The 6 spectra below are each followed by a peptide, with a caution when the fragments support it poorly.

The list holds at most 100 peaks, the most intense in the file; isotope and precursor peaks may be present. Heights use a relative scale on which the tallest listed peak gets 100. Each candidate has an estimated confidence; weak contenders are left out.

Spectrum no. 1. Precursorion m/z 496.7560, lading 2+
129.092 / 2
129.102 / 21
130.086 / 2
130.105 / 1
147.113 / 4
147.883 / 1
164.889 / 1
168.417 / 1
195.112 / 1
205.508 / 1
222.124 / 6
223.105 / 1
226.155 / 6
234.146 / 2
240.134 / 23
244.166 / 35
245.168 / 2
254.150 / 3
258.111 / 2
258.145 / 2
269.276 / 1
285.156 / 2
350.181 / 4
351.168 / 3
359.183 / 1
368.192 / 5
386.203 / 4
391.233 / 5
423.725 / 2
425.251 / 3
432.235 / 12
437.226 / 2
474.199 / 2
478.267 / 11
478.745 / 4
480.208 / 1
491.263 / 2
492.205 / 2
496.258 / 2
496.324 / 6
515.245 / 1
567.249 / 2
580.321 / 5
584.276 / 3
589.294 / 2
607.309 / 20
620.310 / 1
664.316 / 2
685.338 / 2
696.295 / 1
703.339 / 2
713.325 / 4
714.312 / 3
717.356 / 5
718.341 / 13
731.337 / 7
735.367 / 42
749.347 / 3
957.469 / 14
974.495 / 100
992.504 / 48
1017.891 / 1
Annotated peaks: parent+ (992.504), y6+ (735.367), y2+ (244.166), b2-H2O+ (240.134), y1-H2O+ (129.102), y5+ (607.309), y6-NH3+ (718.341), y7++ (432.235), y4+ (478.267), b6-H2O+ (731.337), y2-H2O+ (226.155), y3+ (391.233), y6-H2O+ (717.356), y1+ (147.113), b3+ (386.203), b6+ (749.347), int(QE) (258.111), b2+ (258.145), y7-NH3++ (423.725), y2+ isotope (245.168), y5-H2O+ (589.294), y1-NH3+ (130.086), y6-H2O++ (359.183), y1-H2O+ isotope (130.105), b4+ (515.245)
Potential peptides: {"EKQESFPK": "99%"}
PTMs: none; Taxon: Drosophila melanogaster; Measured neutral mass: 991.497 Da; Residues the ladder does not order: none

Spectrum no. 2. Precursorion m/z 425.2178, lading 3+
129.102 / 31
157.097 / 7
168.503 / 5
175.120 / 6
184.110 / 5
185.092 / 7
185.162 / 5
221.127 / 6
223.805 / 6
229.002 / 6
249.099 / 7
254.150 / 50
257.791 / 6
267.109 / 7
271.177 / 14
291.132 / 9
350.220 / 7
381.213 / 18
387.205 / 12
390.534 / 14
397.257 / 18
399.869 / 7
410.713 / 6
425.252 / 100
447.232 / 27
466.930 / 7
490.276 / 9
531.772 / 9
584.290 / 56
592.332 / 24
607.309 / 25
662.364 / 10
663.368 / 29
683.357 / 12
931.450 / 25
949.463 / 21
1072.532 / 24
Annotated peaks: y5+ (584.290), y4+ (447.232), y8-H2O+ (931.450), y8+ (949.463), y6+ (683.357), y10+++ (387.205), y9++ (531.772), y7++ (410.713), y1+ (175.120), a2+ (184.110)
Potential peptides: {"NPIEHVHSQGR": "99%"}
PTMs: none; Measured neutral mass: 1272.632 Da; Residues the ladder does not order: S8-G10

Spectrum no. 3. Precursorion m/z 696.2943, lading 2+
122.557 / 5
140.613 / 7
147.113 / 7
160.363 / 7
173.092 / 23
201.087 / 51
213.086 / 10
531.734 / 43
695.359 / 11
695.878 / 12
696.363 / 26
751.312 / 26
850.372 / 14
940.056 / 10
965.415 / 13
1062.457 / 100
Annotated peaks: y10+ (1062.457), b2+ (201.087), y10++ (531.734), y7+ (751.312), a2+ (173.092), y8+ (850.372), y9+ (965.415), int(PD) (213.086), y1+ (147.113)
Potential peptides: {"AEEPDVDEESGSK": "99%"}
PTMs: none; Taxon: Drosophila melanogaster; Measured neutral mass: 1390.574 Da; Residues the ladder does not order: A1-E2, D7-S12

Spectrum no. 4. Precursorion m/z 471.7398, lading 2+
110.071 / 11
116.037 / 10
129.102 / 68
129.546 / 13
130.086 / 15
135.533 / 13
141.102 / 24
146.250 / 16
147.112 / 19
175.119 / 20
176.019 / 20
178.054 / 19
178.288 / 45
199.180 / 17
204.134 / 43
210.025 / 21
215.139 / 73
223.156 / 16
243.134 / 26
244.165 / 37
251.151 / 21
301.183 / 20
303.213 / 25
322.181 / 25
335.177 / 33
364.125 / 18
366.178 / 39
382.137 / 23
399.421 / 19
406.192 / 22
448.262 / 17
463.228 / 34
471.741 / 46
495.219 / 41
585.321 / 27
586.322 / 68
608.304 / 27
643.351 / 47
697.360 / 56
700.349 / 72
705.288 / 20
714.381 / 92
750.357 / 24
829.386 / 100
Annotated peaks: y7+ (829.386), a2+ (215.139), y6+ (700.349), y1-H2O+ (129.102), parent++ (471.741), y2+ (204.134), b4+ (495.219), int(DHL) (366.178), parent-NH3++ (463.228), y3+ (335.177), y5+ (585.321), b5+ (608.304), b2+ (243.134), int(EDH) (382.137), y7-H2O++ (406.192), int(HL) (251.151), y1+ (147.112), int(EDH-H2O) (364.125), y4+ (448.262), int(HL-CO) (223.156), y1-NH3+ (130.086), imm H (110.071)
Potential peptides: {"IEDHLMGK": "99%"}
PTMs: none; Taxon: Drosophila melanogaster; Measured neutral mass: 941.465 Da; Residues the ladder does not order: none

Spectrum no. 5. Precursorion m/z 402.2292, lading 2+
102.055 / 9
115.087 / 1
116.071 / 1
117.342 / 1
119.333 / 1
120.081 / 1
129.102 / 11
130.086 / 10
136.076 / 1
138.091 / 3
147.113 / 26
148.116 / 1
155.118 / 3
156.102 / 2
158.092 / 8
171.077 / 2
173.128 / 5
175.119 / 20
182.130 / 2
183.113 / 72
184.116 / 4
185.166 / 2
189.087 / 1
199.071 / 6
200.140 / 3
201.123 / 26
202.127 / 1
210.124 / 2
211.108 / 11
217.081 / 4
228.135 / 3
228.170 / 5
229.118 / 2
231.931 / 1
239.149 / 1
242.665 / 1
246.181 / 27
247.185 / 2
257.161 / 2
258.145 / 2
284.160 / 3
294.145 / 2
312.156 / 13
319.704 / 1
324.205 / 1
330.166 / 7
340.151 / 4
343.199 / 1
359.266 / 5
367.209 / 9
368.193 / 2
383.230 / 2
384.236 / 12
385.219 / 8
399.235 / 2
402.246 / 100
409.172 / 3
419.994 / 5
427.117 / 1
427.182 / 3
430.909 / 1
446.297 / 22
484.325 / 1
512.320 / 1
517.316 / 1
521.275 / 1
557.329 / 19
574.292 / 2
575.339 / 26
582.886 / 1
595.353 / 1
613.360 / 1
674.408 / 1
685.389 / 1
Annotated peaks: y2+ (246.181), y1+ (147.113), y5+ (575.339), a2+ (201.123), y4+ (446.297), y5-H2O+ (557.329), b2-H2O+ (211.108), y1-H2O+ (129.102), y1-NH3+ (130.086), a1+ (102.055), a3+ (330.166), int(ES-H2O) (199.071), y3+ (359.266), y2-H2O+ (228.170), int(ES) (217.081), b3-H2O+ (340.151), b4-H2O+ (427.182), y2+ isotope (247.185), b2+ (229.118), a2+ isotope (202.127), y1+ isotope (148.116), y6+ (674.408), int(ES-CO) (189.087)
Potential peptides: {"EVESIVK": "95%"}
PTMs: none; Taxon: Drosophila melanogaster; Measured neutral mass: 802.444 Da; Residues the ladder does not order: none

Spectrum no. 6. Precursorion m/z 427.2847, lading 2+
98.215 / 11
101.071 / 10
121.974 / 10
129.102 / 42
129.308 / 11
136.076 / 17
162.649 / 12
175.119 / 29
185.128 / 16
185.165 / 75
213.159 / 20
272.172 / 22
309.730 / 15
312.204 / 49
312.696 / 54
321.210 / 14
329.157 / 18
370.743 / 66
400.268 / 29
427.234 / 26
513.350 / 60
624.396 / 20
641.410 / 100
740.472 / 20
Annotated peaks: y5+ (641.410), a2+ (185.165), y6++ (370.743), y5-NH3++ (312.696), y1+ (175.119), y2+ (272.172), y6+ (740.472), b2+ (213.159), y5++ (321.210), imm Q (101.071)
Potential peptides: {"LVKLQPR": "55%"}
Measured neutral mass: 852.555 Da

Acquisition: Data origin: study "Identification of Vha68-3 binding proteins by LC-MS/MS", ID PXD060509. Sample source (organism): Drosophila melanogaster. The study identifies proteins that bind Vha68-3 in Drosophila S2 cells. HA-tagged Vha68-3 was expressed and immunoprecipitated with anti-HA beads, and bound proteins were identified by label-free LC-MS/MS and compared with a control immunoprecipitation. The protease used was trypsin. Instrument: Orbitrap Fusion Lumos. Charge deconvolution was applied to those fragments whose charge was readable.